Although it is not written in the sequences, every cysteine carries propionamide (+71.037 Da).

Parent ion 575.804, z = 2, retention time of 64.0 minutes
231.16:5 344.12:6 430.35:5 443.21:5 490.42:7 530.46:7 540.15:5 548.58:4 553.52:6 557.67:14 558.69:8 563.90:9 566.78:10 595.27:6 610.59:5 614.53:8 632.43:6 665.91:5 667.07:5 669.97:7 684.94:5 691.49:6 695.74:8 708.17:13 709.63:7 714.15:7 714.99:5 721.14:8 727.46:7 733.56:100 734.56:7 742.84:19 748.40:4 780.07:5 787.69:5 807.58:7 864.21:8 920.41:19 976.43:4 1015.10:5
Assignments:
y8: 920.41
y6: 708.17
precursor-H2O^2+: 566.78
b6: 721.14
b3: 344.12
y4: 430.35
b5-H2O: 540.15
b2: 231.16
b4: 443.21
a9: 976.43
Best match: TELVDYSPVK - almost certain, 99%
Modifications: none
Matched intensity: 21%
Bond coverage: 4 of 9
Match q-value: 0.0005
Protein's organism: Eubacterium maltosivorans
Neutral mass: 1149.593 Da

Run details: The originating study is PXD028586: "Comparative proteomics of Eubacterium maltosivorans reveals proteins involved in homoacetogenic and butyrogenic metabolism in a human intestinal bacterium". Organism(s): Eubacterium maltosivorans. Eubacterium maltosivorans, a human intestinal acetogen, was grown on lactate plus acetate, on H2/CO2, or on glucose to find proteins involved in lactate use and in the Wood-Ljungdahl pathway. Cell proteomes from each growth condition (three biological replicates each) were compared. Recorded for this sample: material: cells; time: late exponential phase. Protease used: trypsin. Instrument and fragmentation method: LTQ Orbitrap, CID. Fragment masses are of low resolution, good to about 0.5 m/z.